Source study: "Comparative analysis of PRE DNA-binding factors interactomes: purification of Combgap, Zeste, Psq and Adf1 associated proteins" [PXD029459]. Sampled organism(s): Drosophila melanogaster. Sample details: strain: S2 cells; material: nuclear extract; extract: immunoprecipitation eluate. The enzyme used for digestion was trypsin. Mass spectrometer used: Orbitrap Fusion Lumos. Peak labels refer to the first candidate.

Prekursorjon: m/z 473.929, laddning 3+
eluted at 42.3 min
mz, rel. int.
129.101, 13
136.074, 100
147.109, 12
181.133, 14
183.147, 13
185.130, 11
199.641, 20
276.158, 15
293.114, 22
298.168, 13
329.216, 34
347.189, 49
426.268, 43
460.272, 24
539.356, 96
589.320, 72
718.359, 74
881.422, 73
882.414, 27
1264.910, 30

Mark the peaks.
y1-H2O at 129.101 | immonium Y at 136.074 | y2 at 276.158 | internal-YE at 293.114 | b3 at 329.216 | y3 at 347.189 | b4 at 426.268 | y4 at 460.272 | b5 at 539.356 | y5 at 589.320 | y6 at 718.359 | y7 at 881.422

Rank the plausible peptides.
* KLSPIYEELAEK | firm